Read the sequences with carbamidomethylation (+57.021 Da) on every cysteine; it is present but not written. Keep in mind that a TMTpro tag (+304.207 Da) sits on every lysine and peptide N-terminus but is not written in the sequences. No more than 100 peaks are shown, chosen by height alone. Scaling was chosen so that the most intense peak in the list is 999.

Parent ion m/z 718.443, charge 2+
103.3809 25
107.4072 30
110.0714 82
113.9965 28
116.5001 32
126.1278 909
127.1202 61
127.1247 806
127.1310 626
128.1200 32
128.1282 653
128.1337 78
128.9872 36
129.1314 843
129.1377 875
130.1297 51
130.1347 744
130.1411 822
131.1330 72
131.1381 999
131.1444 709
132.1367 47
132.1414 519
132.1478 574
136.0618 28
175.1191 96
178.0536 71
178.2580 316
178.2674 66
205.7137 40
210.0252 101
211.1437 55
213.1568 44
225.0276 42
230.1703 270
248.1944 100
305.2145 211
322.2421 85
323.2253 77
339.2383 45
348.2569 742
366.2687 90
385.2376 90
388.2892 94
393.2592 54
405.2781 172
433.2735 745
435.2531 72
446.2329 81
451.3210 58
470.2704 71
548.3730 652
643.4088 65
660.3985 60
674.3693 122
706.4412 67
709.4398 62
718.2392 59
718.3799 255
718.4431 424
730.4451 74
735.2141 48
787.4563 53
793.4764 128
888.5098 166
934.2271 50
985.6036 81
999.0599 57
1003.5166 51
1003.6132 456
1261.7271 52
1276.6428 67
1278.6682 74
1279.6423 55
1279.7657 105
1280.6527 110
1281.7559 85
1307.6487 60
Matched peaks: 451.3210 = y1 +K; 548.3730 = y2 +P; 706.4412 = y4 +GT; 793.4764 = y5 +S; 1003.6132 = y7 +PL; 433.2735 = b1 +Q; 643.4088 = b3 +PL; 730.4451 = b4 +S; 787.4563 = b5 +G; 888.5098 = b6 +T; 985.6036 = y7-H2O; 405.2781 = a1; 709.4398 = precursor-H2O++; 718.4431 = precursor++; 211.1437 = int PL; 305.2145 = cleaved tag; 126.1278 = reporter ion; 127.1202 = reporter ion; 127.1247 = reporter ion; 127.1310 = reporter ion; 128.1282 = reporter ion; 128.1337 = reporter ion; 129.1314 = reporter ion; 129.1377 = reporter ion; 130.1297 = reporter ion; 130.1347 = reporter ion; 130.1411 = reporter ion; 131.1330 = reporter ion; 131.1381 = reporter ion; 131.1444 = reporter ion; 132.1367 = reporter ion; 132.1414 = reporter ion; 132.1478 = reporter ion
Matches:
1. QPLSGTPK (prob. 99%)
Chemical formula: C52[13C]14H112N12[15N]4O18
Species: Mus musculus
Precursor neutral mass: 1434.871 Da
Order taken from the database: P2-L3

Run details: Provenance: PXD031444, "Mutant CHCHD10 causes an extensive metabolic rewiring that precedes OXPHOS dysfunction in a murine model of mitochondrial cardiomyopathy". Sampled organism(s): Mus musculus. Protease: trypsin. MS/MS on Orbitrap Fusion Lumos, fragmentation by HCD.